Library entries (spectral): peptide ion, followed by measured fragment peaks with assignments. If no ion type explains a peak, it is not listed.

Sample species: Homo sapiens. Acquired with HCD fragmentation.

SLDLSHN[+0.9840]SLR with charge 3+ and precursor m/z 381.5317
MZ 158.091 INT 46 y1-NH3+
MZ 173.127 INT 1000 a2+
MZ 175.118 INT 317 y1+
MZ 183.111 INT 48 b2-H2O+
MZ 197.102 INT 33 internal SH-CO
MZ 201.122 INT 534 b2+
MZ 207.086 INT 20 internal SH-H2O
MZ 225.097 INT 117 internal SH
MZ 229.116 INT 110 internal LD
MZ 253.091 INT 76 internal HN[+0.9840]
MZ 271.175 INT 18 y2-NH3+
MZ 288.200 INT 56 y2+
MZ 305.156 INT 58 y5-H2O++
MZ 314.162 INT 319 y5++
MZ 316.148 INT 38 b3+
MZ 348.671 INT 60 y6-H2O++
MZ 357.678 INT 372 y6++
MZ 375.233 INT 403 y3+
MZ 414.218 INT 94 y7++
MZ 453.205 INT 16 internal DLSH
MZ 462.725 INT 33 y8-H2O++
MZ 471.732 INT 264 y8++
MZ 490.259 INT 602 y4+
MZ 528.278 INT 16 y9++
MZ 627.317 INT 226 y5+
MZ 696.336 INT 40 y6-H2O+
MZ 714.348 INT 306 y6+
Assignment confidence: near certain, 99%

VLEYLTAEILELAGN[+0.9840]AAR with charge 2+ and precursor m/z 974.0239
MZ 175.118 INT 153 y1+
MZ 185.165 INT 421 a2+
MZ 213.159 INT 451 b2+
MZ 243.135 INT 165 internal LE
MZ 244.091 INT 108 internal AGN[+0.9840]
MZ 317.192 INT 447 y3+
MZ 342.200 INT 414 b3+
MZ 406.198 INT 138 internal LEY
MZ 489.241 INT 169 y5+
MZ 560.279 INT 399 y6+
MZ 673.364 INT 424 y7+
MZ 802.406 INT 545 y8+
MZ 915.492 INT 812 y9+
MZ 1028.569 INT 550 y10+
MZ 1157.611 INT 397 y11+
MZ 1158.605 INT 424 y11+ 13C
MZ 1228.637 INT 659 y12+
MZ 1329.694 INT 1000 y13+
MZ 1425.777 INT 373 y14-NH3+
MZ 1442.788 INT 193 y14+
Assignment confidence: near certain, 99%

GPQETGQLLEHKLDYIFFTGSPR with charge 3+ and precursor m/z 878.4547
MZ 110.072 INT 231 H immonium
MZ 120.081 INT 602 F immonium
MZ 127.087 INT 360 a2+
MZ 136.076 INT 637 Y immonium
MZ 155.082 INT 229 b2+
MZ 175.119 INT 356 y1+
MZ 226.119 INT 312 internal PQ
MZ 258.108 INT 120 internal QE
MZ 283.140 INT 313 b3+
MZ 412.181 INT 120 b4+
MZ 517.272 INT 403 y5+
MZ 664.338 INT 524 y6+
MZ 773.893 INT 264 b14++
MZ 790.911 INT 338 y13++
MZ 811.410 INT 946 b8+
MZ 846.427 INT 130 b15-H2O++
MZ 855.432 INT 339 b15++
MZ 859.439 INT 149 y22+++
MZ 872.769 INT 427 prec-NH3+++
MZ 911.976 INT 523 b16++
MZ 924.490 INT 398 b9+
MZ 1061.064 INT 558 y18++
MZ 1061.564 INT 828 y18++ 13C
MZ 1087.555 INT 472 y9+
MZ 1111.590 INT 659 y19++
MZ 1167.586 INT 121 y20-NH3++
MZ 1176.104 INT 517 y20++
MZ 1176.612 INT 1000 y20++ 13C
MZ 1202.585 INT 455 y10+
MZ 1231.640 INT 290 y21-NH3++
MZ 1240.148 INT 117 y21++
MZ 1315.662 INT 414 y11+
MZ 1443.755 INT 122 y12+
Assignment confidence: near certain, 99%